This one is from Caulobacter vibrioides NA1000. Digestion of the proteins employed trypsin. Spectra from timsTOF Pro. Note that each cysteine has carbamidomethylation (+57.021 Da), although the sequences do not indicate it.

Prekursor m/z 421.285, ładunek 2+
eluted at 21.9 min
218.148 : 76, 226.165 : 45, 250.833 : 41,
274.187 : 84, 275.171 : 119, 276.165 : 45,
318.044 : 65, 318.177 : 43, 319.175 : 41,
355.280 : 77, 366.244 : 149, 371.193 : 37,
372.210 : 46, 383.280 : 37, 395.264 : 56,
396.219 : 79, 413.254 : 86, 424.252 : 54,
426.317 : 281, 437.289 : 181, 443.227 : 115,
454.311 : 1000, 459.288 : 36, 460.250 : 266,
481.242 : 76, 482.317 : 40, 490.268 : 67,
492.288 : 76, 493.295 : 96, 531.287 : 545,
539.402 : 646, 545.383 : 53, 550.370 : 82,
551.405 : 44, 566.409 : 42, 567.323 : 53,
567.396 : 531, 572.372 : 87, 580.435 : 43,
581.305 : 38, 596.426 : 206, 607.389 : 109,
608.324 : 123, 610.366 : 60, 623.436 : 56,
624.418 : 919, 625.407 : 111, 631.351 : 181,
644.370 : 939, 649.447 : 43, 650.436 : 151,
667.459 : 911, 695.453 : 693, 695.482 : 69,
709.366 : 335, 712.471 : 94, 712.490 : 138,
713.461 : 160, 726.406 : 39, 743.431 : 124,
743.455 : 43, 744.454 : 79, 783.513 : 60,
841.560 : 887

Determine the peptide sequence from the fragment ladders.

The neutral mass of the precursor (m/z 421.285, 2+) is 840.555 Da.

y ions, from the C-terminus, starting at water plus a proton (19.018):
y2 218.148: +199.130 = a gap that fits A + K (order open)
y3 275.171: +57.023 = G
y5 459.288: +184.117 = a gap that fits A + L/I (order open)
y6 572.372: +113.084 = L/I
From the final y ion to the full peptide (MH+): 269.19 = a gap that fits L/I + R (order open)

b ladder (N-terminus first), start = proton (1.007):
b? 383.280: +382.273 = a gap, left open
b? 454.311: +71.031 = A
b? 567.396: +113.085 = L/I
b? 624.418: +57.022 = G
b? 695.453: +71.035 = A
Gap between the last b ion and the whole peptide (MH+, less water): 128.10 = K

These singly charged ions give only part of the sequence: {269.19}LALGAK. Leu and Ile weigh the same, so both are written L.

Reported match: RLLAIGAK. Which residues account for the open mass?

269.19 = RL (calculated 269.185)
The peptide's calculated mass is 840.555 Da.

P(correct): 99%
Ion assignments: [(218.148, "y2+"), (275.171, "y3+"), (355.280, "a3+"), (366.244, "b3-NH3+"), (383.280, "b3+"), (426.317, "a4+"), (437.289, "b4-NH3+"), (454.311, "b4+"), (459.288, "y5+"), (539.402, "a5+"), (550.370, "b5-NH3+"), (567.396, "b5+"), (572.372, "y6+"), (596.426, "a6+"), (607.389, "b6-NH3+"), (624.418, "b6+"), (667.459, "a7+"), (695.453, "b7+"), (841.560, "p+")]